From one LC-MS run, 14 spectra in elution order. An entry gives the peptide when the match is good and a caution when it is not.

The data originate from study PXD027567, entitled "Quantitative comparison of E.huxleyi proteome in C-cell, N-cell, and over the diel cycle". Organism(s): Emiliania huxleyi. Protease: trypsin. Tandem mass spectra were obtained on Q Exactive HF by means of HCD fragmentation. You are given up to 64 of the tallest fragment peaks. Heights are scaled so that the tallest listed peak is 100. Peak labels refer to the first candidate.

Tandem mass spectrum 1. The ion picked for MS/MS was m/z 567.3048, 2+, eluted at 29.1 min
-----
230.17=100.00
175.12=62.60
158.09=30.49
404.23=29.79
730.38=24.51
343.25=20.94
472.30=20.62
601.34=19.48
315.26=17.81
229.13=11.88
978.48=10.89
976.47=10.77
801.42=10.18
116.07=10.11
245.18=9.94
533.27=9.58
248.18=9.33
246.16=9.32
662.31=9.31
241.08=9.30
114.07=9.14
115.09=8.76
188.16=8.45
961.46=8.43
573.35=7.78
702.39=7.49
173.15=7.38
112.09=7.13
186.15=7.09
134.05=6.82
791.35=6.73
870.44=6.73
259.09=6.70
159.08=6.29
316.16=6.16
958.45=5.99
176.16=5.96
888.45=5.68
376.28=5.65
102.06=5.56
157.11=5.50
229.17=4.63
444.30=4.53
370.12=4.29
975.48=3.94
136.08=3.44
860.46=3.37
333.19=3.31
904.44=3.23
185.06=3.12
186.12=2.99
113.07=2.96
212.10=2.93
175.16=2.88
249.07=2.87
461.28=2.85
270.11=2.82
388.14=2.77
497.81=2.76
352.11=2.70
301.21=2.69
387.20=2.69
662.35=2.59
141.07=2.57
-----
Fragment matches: [(175.12, "y1 +R"), (246.16, "y2 +A"), (333.19, "y3 +S"), (404.23, "y4 +A"), (533.27, "y5 +E"), (662.31, "y6 +E"), (791.35, "y7 +E"), (343.25, "b1 +[TMT6plex]-I"), (472.30, "b2 +E"), (601.34, "b3 +E"), (730.38, "b4 +E"), (801.42, "b5 +A"), (888.45, "b6 +S"), (157.11, "y1-H2O"), (158.09, "y1-NH3"), (229.13, "y2-NH3"), (316.16, "y3-NH3"), (387.20, "y4-NH3"), (870.44, "b6-H2O"), (315.26, "a1"), (444.30, "a2"), (573.35, "a3"), (702.39, "a4"), (860.46, "a6"), (141.07, "int. AS-H2O"), (159.08, "int. AS"), (241.08, "int. EE-H2O"), (259.09, "int. EE"), (370.12, "int. EEE-H2O"), (388.14, "int. EEE"), (102.06, "E immonium"), (112.09, "R-NH3 immonium"), (230.17, "whole tag")]
Call: [TMT6plex]-IEEEASAR
Certainty: 95%
Mods: a TMT 6/10/11-plex tag on the N-terminus
Formula: C44[13C]4H81N12[15N]O18
Calculated mass: 1132.5927 Da
Explained intensity: 73%
Bonds covered: 7 of 7

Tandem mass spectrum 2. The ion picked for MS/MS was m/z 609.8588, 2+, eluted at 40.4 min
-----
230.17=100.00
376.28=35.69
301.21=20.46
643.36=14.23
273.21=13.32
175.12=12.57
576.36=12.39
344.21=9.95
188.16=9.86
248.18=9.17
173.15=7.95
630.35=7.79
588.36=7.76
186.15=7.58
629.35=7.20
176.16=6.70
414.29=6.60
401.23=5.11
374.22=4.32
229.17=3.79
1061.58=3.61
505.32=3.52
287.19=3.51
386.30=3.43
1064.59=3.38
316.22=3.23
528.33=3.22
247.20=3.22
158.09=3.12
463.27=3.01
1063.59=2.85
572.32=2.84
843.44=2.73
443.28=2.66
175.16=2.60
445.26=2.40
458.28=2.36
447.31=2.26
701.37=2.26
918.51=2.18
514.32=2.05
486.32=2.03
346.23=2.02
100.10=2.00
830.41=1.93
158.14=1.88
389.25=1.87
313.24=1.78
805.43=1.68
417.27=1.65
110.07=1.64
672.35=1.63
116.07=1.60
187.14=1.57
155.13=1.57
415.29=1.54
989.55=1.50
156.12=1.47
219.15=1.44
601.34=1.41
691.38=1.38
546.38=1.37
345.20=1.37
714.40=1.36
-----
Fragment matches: [(376.28, "y1 +K[TMT6plex]"), (505.32, "y2 +E"), (576.36, "y3 +A"), (691.38, "y4 +D"), (805.43, "y5 +N"), (918.51, "y6 +L"), (301.21, "b1 +[TMT6plex]-A"), (414.29, "b2 +L"), (528.33, "b3 +N"), (643.36, "b4 +D"), (714.40, "b5 +A"), (843.44, "b6 +E"), (273.21, "a1"), (386.30, "a2"), (601.34, "precursor-NH3 2+"), (230.17, "whole tag")]
Call: [TMT6plex]-ALNDAEK[TMT6plex]
Certainty: 95%
Mods: a TMT 6/10/11-plex tag on the N-terminus and a TMT 6/10/11-plex tag on K7
Formula: C47[13C]8H93N11[15N]2O17
Calculated mass: 1217.7021 Da
Explained intensity: 56%
Bonds covered: 6 of 6
Probable second peptide in the scan: [TMT6plex]-NVEEETLR/2 at m/z 609.83, with y1 175.12, y3 389.25, b2 443.28, b3 572.32, b4 701.37, b5 830.41

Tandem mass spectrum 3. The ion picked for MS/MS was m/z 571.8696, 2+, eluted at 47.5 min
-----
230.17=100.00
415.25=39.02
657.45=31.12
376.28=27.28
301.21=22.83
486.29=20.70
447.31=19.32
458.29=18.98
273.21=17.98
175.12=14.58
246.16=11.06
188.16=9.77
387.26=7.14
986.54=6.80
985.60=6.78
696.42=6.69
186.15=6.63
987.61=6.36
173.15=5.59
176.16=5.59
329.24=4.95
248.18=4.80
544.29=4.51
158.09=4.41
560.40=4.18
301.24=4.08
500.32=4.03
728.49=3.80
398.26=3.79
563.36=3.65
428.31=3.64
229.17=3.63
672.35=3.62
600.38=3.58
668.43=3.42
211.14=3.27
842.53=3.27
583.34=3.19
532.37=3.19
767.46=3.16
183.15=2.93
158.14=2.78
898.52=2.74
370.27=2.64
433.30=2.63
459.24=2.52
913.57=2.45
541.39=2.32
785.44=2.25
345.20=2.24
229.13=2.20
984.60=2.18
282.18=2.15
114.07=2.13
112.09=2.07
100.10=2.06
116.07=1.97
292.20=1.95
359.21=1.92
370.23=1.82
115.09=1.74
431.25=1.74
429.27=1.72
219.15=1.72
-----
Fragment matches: [(376.28, "y1 +K[TMT6plex]"), (447.31, "y2 +A"), (560.40, "y3 +L"), (657.45, "y4 +P"), (728.49, "y5 +A"), (842.53, "y6 +N"), (301.21, "b1 +[TMT6plex]-A"), (415.25, "b2 +N"), (486.29, "b3 +A"), (583.34, "b4 +P"), (696.42, "b5 +L"), (767.46, "b6 +A"), (273.21, "a1"), (387.26, "a2"), (458.29, "a3"), (668.43, "a5"), (563.36, "precursor-NH3 2+"), (183.15, "int. PL-CO"), (211.14, "int. PL"), (282.18, "int. APL"), (230.17, "whole tag")]
Call: [TMT6plex]-ANAPLAK[TMT6plex]
Certainty: 85%
Alternative assignments: anything else - 15%
Mods: a TMT 6/10/11-plex tag on the N-terminus and a TMT 6/10/11-plex tag on K7
Formula: C46[13C]8H93N11[15N]2O13
Calculated mass: 1141.7225 Da
Explained intensity: 67%
Bonds covered: 6 of 6
Organism: Emiliania huxleyi

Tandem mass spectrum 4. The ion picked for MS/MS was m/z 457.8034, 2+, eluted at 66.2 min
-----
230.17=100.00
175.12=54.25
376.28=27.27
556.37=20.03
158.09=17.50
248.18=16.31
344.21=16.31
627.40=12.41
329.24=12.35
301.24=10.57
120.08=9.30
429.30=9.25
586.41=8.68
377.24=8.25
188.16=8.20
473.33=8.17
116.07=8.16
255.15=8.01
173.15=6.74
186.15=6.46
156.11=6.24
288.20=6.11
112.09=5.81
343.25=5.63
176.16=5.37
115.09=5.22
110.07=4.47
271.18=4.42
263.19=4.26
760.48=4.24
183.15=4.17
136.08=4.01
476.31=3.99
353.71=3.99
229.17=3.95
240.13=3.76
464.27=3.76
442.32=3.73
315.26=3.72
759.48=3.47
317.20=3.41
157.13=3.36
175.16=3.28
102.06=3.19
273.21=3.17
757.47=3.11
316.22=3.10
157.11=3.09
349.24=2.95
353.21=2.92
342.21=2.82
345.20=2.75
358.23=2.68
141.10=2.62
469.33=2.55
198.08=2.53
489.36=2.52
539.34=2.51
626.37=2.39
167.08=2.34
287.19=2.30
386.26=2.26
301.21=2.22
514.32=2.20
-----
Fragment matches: no assignments
Call: unidentified

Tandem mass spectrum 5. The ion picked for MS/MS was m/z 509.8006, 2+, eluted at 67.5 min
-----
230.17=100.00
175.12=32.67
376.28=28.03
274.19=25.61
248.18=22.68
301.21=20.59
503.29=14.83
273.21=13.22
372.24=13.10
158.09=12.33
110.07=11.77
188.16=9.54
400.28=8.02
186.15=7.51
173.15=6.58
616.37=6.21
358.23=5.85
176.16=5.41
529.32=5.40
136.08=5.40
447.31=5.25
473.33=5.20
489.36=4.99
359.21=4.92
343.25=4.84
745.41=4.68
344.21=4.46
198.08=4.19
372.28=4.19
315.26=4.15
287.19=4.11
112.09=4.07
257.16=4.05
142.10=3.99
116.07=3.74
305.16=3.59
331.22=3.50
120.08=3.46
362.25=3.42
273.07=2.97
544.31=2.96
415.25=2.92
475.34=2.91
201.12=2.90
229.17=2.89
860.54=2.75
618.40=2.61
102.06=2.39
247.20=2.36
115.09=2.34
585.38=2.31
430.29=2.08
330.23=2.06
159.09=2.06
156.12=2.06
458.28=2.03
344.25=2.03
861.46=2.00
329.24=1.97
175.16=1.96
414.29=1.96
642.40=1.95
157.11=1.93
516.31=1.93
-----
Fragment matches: [(175.12, "y1 +R"), (274.19, "y2 +V"), (516.31, "y4 +IE"), (301.21, "b1 +[TMT6plex]-A"), (372.24, "b2 +A"), (503.29, "b3 +M"), (616.37, "b4 +I"), (745.41, "b5 +E"), (157.11, "y1-H2O"), (158.09, "y1-NH3"), (257.16, "y2-NH3"), (273.21, "a1"), (344.25, "a2"), (102.06, "E immonium"), (112.09, "R-NH3 immonium"), (230.17, "whole tag")]
Call: [TMT6plex]-AAMIEVR
Certainty: 75%
Alternative assignments: anything else - 25%

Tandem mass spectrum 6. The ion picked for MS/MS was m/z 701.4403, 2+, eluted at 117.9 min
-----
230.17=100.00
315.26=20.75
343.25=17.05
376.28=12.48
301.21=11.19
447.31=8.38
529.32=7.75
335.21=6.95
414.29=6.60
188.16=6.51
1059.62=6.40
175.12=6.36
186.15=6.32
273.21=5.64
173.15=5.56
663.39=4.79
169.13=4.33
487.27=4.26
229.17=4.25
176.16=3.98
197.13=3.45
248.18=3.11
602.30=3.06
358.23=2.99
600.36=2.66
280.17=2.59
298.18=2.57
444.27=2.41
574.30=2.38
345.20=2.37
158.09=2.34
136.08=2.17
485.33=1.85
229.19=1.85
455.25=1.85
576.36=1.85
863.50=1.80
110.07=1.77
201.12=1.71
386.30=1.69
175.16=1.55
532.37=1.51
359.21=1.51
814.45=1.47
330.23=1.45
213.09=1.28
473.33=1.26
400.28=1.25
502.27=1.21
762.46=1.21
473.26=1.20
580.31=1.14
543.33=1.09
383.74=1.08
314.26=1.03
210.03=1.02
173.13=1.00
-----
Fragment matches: [(376.28, "y1 +K[TMT6plex]"), (447.31, "y2 +A"), (576.36, "y3 +E"), (663.39, "y4 +S"), (762.46, "y5 +V"), (863.50, "y6 +T"), (1059.62, "y8 +PV"), (343.25, "b1 +[TMT6plex]-I"), (315.26, "a1"), (280.17, "int. PVT-H2O"), (298.18, "int. PVT"), (230.17, "whole tag")]
Call: [TMT6plex]-IPVTVSEAK[TMT6plex]
Certainty: 98%
Mods: a TMT 6/10/11-plex tag on the N-terminus and a TMT 6/10/11-plex tag on K9
Formula: C58[13C]8H114N12[15N]2O18
Calculated mass: 1400.8645 Da
Explained intensity: 57%
Bonds covered: 7 of 8

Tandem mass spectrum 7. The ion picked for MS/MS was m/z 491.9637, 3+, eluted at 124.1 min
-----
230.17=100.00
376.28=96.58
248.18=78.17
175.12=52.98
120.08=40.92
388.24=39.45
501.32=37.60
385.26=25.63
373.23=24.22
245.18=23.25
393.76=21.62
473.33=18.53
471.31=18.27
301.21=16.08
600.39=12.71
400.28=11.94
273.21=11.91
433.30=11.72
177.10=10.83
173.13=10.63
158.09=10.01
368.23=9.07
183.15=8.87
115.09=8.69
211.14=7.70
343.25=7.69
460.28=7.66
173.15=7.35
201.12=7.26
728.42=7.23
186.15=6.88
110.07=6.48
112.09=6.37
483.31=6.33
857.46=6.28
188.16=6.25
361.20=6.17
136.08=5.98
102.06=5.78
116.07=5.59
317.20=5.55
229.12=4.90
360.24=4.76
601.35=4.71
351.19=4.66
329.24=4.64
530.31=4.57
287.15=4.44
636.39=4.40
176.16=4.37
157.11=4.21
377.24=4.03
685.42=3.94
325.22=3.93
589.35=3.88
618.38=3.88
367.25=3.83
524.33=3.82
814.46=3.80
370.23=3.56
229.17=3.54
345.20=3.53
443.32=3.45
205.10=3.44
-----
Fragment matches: [(175.12, "y1 +R"), (385.26, "y3 +PL"), (373.23, "y6 2+ +GFR"), (301.21, "b1 +[TMT6plex]-A"), (388.24, "b2 +S"), (501.32, "b3 +I"), (600.39, "b4 +V"), (157.11, "y1-H2O"), (158.09, "y1-NH3"), (367.25, "y3-H2O"), (368.23, "y3-NH3"), (524.33, "y4-NH3"), (728.42, "y6-NH3"), (857.46, "y7-NH3"), (370.23, "b2-H2O"), (483.31, "b3-H2O"), (273.21, "a1"), (360.24, "a2"), (473.33, "a3"), (361.20, "int. GFR"), (102.06, "E immonium"), (112.09, "R-NH3 immonium"), (120.08, "F immonium"), (230.17, "whole tag")]
Call: [TMT6plex]-ASIVEGFRPLR
Certainty: 98%
Mods: a TMT 6/10/11-plex tag on the N-terminus
Formula: C64[13C]4H113N18[15N]O17
Calculated mass: 1472.8666 Da
Explained intensity: 50%
Bonds covered: 7 of 10

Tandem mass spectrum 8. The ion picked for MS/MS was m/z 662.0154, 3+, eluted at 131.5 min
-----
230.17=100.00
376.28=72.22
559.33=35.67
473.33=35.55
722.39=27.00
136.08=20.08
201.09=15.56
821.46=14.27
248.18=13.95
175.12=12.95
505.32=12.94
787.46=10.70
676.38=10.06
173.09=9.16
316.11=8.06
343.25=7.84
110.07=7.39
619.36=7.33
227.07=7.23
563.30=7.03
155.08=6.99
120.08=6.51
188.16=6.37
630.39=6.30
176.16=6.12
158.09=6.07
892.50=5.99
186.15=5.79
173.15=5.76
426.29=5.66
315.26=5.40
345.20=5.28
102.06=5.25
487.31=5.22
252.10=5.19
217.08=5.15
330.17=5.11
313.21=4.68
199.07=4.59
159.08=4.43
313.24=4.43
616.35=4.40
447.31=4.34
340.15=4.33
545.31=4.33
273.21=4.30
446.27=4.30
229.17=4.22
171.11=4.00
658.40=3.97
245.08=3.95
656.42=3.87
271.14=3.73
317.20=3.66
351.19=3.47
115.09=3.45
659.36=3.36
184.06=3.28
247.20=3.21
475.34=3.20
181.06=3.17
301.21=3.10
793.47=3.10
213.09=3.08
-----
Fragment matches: [(376.28, "y1 +K[TMT6plex]"), (505.32, "y2 +E"), (619.36, "y3 +N"), (676.38, "y4 +G"), (343.25, "b1 +[TMT6plex]-I"), (559.33, "b3 +TD"), (722.39, "b4 +Y"), (821.46, "b5 +V"), (892.50, "b6 +A"), (487.31, "y2-H2O"), (659.36, "y4-NH3"), (426.29, "b2-H2O"), (315.26, "a1"), (793.47, "a5"), (316.11, "int. AED"), (102.06, "E immonium"), (136.08, "Y immonium"), (230.17, "whole tag")]
Call: [TMT6plex]-ITDYVAEDATGNEK[TMT6plex]
Certainty: 99%
Mods: a TMT 6/10/11-plex tag on the N-terminus and a TMT 6/10/11-plex tag on K14
Formula: C80[13C]8H140N18[15N]2O31
Calculated mass: 1983.0202 Da
Explained intensity: 55%
Bonds covered: 9 of 13

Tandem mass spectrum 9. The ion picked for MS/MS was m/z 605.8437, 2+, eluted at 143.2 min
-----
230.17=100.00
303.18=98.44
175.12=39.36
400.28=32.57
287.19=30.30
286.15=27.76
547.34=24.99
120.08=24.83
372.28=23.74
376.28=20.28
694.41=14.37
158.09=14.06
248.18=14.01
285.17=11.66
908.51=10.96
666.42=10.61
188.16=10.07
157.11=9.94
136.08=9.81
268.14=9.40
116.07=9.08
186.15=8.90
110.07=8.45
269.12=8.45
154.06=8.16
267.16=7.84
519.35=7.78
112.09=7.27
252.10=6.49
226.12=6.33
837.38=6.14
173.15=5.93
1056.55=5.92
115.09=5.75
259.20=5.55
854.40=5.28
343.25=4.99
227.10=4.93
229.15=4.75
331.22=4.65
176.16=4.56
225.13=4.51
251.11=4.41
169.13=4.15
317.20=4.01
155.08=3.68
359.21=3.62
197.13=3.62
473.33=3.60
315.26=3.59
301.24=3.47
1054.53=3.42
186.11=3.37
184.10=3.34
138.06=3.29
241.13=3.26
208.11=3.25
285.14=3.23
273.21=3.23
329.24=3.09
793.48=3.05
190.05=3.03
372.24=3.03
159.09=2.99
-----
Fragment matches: [(175.12, "y1 +R"), (303.18, "y2 +Q"), (287.19, "b1 +[TMT6plex]-G"), (400.28, "b2 +I"), (547.34, "b3 +F"), (694.41, "b4 +F"), (793.48, "b5 +V"), (908.51, "b6 +D"), (157.11, "y1-H2O"), (158.09, "y1-NH3"), (285.17, "y2-H2O"), (286.15, "y2-NH3"), (259.20, "a1"), (372.28, "a2"), (519.35, "a3"), (666.42, "a4"), (112.09, "R-NH3 immonium"), (120.08, "F immonium"), (230.17, "whole tag")]
Call: [TMT6plex]-GIFFVDQR
Certainty: 95%
Mods: a TMT 6/10/11-plex tag on the N-terminus
Formula: C54[13C]4H88N13[15N]O14
Calculated mass: 1209.6709 Da
Explained intensity: 66%
Bonds covered: 7 of 7
Organism: Emiliania huxleyi

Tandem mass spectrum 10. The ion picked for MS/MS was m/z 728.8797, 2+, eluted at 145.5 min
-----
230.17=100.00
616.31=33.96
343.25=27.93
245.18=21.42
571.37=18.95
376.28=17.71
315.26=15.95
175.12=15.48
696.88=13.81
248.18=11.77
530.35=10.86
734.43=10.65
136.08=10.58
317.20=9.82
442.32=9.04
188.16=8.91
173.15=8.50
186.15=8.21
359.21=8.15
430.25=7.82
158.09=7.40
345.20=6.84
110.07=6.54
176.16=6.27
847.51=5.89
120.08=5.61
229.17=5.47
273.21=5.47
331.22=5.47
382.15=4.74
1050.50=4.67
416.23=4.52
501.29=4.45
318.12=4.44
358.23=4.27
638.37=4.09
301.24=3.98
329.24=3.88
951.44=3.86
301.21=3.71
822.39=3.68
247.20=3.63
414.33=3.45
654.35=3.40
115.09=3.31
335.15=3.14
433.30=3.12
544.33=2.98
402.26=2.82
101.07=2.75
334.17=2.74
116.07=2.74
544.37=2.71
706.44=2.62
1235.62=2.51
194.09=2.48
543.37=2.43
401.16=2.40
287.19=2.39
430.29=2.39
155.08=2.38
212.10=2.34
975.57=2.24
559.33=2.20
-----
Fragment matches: [(175.12, "y1 +R"), (335.15, "y2 +C[Carbamidomethyl]"), (343.25, "b1 +[TMT6plex]-L"), (442.32, "b2 +V"), (571.37, "b3 +E"), (734.43, "b4 +Y"), (847.51, "b5 +L"), (975.57, "b6 +Q"), (158.09, "y1-NH3"), (318.12, "y2-NH3"), (822.39, "y6-CH4SO"), (951.44, "y7-CH4SO"), (1050.50, "y8-CH4SO"), (315.26, "a1"), (414.33, "a2"), (543.37, "a3"), (706.44, "a4"), (696.88, "precursor-CH4SO 2+"), (101.07, "Q immonium"), (136.08, "Y immonium"), (230.17, "whole tag")]
Call: [TMT6plex]-LVEYLQM[Oxidation]C[Carbamidomethyl]R
Certainty: 98%
Mods: a TMT 6/10/11-plex tag on the N-terminus, oxidation on M7 and carbamidomethylation on C8
Formula: C60[13C]4H106N15[15N]O18S2
Calculated mass: 1455.7417 Da
Explained intensity: 50%
Bonds covered: 8 of 8

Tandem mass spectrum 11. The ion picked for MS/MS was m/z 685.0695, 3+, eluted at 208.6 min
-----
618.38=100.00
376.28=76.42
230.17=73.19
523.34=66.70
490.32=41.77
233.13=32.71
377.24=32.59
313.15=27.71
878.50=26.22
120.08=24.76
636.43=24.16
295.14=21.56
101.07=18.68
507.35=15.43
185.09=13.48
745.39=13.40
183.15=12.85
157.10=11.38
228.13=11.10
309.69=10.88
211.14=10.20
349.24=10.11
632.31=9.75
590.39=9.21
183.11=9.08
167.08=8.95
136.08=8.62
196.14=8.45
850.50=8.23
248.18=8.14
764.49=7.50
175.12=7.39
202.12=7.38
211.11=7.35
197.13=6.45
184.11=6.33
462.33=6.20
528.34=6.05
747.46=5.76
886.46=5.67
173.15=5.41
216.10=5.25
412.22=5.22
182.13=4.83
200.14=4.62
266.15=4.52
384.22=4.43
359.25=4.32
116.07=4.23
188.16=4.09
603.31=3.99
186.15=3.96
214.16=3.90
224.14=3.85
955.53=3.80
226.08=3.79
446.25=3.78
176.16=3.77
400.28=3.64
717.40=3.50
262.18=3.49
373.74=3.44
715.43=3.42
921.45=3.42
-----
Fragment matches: [(376.28, "y1 +K[TMT6plex]"), (523.34, "y2 +F"), (262.18, "y2 2+"), (636.43, "y3 +L"), (764.49, "y4 +Q"), (377.24, "b1 +[TMT6plex]-F"), (490.32, "b2 +L"), (618.38, "b3 +Q"), (715.43, "b4 +P"), (878.50, "b5 +Y"), (359.25, "y1-NH3"), (747.46, "y4-NH3"), (349.24, "a1"), (462.33, "a2"), (590.39, "a3"), (850.50, "a5"), (157.10, "int. PS-CO"), (167.08, "int. PS-H2O"), (185.09, "int. PS"), (200.14, "int. QV-CO"), (216.10, "int. SQ"), (228.13, "int. QV"), (295.14, "int. PSQ-H2O"), (313.15, "int. PSQ"), (412.22, "int. PSQV"), (101.07, "Q immonium"), (120.08, "F immonium"), (136.08, "Y immonium"), (230.17, "whole tag")]
Call: [TMT6plex]-FLQPYPSQVQLFK[TMT6plex]
Certainty: 99%
Mods: a TMT 6/10/11-plex tag on the N-terminus and a TMT 6/10/11-plex tag on K13
Formula: C94[13C]8H155N19[15N]2O23
Calculated mass: 2052.1814 Da
Explained intensity: 73%
Bonds covered: 9 of 12

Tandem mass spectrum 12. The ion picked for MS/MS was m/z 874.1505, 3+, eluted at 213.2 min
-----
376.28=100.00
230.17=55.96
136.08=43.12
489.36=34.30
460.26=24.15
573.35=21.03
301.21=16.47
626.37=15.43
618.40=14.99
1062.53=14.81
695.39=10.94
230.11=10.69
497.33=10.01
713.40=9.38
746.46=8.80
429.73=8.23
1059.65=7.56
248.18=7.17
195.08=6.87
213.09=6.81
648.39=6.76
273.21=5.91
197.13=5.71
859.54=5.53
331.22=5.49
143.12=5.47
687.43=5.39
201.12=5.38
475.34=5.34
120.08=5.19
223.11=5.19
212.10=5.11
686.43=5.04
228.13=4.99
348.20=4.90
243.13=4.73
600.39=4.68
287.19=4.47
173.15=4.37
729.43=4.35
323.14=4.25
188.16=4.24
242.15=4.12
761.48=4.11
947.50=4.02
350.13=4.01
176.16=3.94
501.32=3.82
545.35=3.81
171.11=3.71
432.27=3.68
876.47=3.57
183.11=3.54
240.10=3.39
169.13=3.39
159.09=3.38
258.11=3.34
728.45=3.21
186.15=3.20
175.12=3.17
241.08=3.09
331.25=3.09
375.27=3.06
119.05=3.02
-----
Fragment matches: no assignments
Call: unassigned

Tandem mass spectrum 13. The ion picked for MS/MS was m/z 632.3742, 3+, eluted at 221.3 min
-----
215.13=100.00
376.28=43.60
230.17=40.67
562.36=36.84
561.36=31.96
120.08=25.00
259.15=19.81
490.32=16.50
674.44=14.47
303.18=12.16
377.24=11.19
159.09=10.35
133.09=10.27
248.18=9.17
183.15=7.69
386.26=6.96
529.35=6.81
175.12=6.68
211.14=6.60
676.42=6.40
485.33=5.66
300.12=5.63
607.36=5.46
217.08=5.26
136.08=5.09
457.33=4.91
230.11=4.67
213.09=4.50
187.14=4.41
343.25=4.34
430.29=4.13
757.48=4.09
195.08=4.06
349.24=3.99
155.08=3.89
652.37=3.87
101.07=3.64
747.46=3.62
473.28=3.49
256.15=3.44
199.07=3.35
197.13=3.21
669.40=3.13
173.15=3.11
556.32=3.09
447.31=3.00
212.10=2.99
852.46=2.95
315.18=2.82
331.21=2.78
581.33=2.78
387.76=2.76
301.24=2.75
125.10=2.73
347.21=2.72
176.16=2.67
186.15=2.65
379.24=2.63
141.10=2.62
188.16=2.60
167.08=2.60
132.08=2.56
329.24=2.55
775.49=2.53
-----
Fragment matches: [(376.28, "y1 +K[TMT6plex]"), (562.36, "y2 +W"), (377.24, "b1 +[TMT6plex]-F"), (490.32, "b2 +L"), (561.36, "b3 +A"), (674.44, "b4 +L"), (775.49, "b5 +T"), (757.48, "b5-H2O"), (349.24, "a1"), (101.07, "Q immonium"), (120.08, "F immonium"), (159.09, "W immonium"), (230.17, "whole tag")]
Call: [TMT6plex]-FLALTQTDTLWK[TMT6plex]
Certainty: 95%
Mods: a TMT 6/10/11-plex tag on the N-terminus and a TMT 6/10/11-plex tag on K12
Formula: C84[13C]8H145N17[15N]2O23
Calculated mass: 1894.0970 Da
Explained intensity: 42%
Bonds covered: 7 of 11

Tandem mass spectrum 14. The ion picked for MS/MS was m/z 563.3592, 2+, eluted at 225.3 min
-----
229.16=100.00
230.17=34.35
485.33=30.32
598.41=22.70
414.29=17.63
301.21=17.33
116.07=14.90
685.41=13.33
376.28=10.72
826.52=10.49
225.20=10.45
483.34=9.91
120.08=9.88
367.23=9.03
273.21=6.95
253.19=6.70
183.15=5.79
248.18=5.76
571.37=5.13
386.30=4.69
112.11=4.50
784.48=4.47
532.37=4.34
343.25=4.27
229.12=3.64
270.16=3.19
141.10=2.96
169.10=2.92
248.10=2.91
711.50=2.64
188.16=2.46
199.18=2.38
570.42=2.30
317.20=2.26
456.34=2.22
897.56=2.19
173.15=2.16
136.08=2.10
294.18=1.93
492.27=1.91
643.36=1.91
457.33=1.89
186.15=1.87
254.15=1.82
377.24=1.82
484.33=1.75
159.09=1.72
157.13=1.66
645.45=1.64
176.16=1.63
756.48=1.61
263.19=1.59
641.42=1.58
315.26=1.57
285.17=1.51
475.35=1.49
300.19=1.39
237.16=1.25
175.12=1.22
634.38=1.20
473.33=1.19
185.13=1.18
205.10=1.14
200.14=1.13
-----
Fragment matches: [(116.07, "y1 +P"), (229.16, "y2 +L"), (343.25, "b1 +[TMT6plex]-L"), (456.34, "b2 +I"), (571.37, "b3 +D"), (685.41, "b4 +N"), (784.48, "b5 +V"), (897.56, "b6 +L"), (315.26, "a1"), (756.48, "a5"), (230.17, "whole tag")]
Call: [TMT6plex]-LIDNVLLP
Certainty: 85%
Alternative assignments: anything else - 15%
Mods: a TMT 6/10/11-plex tag on the N-terminus
Formula: C50[13C]4H93N10[15N]O14
Calculated mass: 1124.7008 Da
Explained intensity: 42%
Bonds covered: 7 of 7